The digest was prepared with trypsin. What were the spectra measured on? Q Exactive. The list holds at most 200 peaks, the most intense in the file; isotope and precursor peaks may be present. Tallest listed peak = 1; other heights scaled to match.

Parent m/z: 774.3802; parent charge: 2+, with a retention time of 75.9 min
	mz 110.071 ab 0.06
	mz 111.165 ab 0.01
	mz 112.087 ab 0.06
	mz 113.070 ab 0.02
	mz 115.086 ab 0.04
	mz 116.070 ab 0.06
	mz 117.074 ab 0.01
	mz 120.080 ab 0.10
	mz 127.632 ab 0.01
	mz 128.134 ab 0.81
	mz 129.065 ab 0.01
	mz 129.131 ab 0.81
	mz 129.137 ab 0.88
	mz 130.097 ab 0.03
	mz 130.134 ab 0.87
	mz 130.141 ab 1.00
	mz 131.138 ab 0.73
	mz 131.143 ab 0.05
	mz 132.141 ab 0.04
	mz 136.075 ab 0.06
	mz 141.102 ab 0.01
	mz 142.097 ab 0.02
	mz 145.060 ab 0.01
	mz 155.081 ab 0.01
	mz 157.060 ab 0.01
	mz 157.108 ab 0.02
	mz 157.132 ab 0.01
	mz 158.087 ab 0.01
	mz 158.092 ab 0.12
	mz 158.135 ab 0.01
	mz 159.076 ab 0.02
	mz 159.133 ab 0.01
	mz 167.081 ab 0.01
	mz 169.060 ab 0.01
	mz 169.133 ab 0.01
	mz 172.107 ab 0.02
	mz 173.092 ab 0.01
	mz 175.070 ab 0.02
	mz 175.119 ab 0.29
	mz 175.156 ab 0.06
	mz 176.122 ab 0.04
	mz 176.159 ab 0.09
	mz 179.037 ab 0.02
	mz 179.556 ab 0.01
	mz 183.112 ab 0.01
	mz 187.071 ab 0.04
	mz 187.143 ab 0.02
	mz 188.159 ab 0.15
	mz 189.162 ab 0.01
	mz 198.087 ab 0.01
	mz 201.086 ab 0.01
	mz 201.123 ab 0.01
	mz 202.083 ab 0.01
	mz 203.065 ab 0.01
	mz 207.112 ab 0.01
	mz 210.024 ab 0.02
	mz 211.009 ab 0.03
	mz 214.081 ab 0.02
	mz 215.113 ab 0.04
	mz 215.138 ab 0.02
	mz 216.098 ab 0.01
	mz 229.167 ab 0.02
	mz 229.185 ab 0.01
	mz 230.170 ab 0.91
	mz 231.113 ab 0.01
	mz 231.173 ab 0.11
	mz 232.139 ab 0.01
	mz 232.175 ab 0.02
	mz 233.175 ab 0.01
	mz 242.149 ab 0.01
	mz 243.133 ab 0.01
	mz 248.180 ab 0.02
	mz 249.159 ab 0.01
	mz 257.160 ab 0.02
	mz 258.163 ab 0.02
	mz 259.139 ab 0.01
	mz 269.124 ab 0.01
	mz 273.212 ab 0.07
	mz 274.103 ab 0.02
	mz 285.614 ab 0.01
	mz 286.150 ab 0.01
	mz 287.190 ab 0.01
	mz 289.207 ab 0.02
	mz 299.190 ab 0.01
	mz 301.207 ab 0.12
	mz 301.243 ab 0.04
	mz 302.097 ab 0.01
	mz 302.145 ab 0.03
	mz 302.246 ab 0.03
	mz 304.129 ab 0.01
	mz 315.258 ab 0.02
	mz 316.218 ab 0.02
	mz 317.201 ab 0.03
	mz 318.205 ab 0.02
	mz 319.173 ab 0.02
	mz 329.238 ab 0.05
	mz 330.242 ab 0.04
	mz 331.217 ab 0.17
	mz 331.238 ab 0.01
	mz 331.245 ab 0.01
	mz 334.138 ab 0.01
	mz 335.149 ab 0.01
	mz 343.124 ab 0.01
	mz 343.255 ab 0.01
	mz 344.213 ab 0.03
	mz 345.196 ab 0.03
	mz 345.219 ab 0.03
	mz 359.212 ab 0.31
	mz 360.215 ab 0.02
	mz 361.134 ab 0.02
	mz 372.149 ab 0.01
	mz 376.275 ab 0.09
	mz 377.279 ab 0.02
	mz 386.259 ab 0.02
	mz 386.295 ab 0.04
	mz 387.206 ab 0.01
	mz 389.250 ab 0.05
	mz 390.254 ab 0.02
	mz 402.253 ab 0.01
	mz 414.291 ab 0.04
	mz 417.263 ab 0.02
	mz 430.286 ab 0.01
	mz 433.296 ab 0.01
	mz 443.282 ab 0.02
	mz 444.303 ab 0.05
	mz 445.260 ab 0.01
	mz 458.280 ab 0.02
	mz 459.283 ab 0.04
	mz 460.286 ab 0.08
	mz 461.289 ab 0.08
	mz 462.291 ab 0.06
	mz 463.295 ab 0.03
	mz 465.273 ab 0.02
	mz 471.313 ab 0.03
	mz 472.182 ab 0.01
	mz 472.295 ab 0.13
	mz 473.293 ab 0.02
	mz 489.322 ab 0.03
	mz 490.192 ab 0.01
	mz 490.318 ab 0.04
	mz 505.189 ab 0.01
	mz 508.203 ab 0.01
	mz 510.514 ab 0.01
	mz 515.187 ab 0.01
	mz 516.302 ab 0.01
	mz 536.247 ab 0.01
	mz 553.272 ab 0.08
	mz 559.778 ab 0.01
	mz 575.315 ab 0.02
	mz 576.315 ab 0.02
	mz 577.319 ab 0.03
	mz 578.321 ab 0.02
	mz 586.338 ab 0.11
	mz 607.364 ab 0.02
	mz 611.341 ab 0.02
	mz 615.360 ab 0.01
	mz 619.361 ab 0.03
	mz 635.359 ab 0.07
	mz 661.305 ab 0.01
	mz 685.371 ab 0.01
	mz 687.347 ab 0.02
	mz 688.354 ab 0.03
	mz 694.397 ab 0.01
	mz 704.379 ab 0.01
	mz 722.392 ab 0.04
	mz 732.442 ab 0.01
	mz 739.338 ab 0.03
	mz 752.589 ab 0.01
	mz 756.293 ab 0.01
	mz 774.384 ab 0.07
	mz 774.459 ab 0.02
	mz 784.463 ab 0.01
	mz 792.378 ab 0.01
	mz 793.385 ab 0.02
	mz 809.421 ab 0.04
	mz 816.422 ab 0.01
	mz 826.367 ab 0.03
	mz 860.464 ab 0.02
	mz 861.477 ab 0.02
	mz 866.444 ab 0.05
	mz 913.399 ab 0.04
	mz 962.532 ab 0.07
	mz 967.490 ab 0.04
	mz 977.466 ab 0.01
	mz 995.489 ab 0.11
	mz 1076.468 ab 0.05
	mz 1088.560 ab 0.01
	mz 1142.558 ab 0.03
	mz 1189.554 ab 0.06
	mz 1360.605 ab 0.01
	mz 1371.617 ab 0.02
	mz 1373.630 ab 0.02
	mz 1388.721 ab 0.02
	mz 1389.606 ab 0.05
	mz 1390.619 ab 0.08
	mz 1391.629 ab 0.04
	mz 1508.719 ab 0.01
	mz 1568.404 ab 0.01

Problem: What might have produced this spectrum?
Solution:
* [+229.1629]-ELYSSGEFSSGR, 99%

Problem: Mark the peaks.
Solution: 112.087 = R-NH3 immonium, 120.080 = F immonium, 128.134 = tag reporter, 129.131 = tag reporter, 129.137 = tag reporter, 130.134 = tag reporter, 130.141 = tag reporter, 131.138 = tag reporter, 131.143 = tag reporter, 132.141 = tag reporter iso1, 136.075 = Y immonium, 157.108 = y1-H2O, 158.092 = y1-NH3, 175.119 = y1, 176.122 = y1 iso1, 215.113 = y2-NH3, 230.170 = cleaved tag, 231.173 = cleaved tag iso1, 232.139 = y2, 232.175 = cleaved tag iso2, 274.103 = internal SGE, 302.145 = y3-NH3, 319.173 = y3, 331.217 = a1, 334.138 = internal GEF, 359.212 = b1, 360.215 = b1 iso1, 361.134 = internal SSGE, 444.303 = a2, 472.295 = b2, 536.247 = y5-NH3, 553.272 = y5, 607.364 = a3, 635.359 = b3, 694.397 = a4, 704.379 = b4-H2O, 722.392 = b4, 739.338 = y7, 774.384 = precursor²⁺, 809.421 = b5, 826.367 = y8, 866.444 = b6, 913.399 = y9, 967.490 = a7, 977.466 = b7-H2O, 995.489 = b7, 1076.468 = y10, 1142.558 = b8, 1189.554 = y11, 1373.630 = b11

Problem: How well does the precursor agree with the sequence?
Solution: The deviation from the calculated m/z of 774.3806 is -0.5 ppm.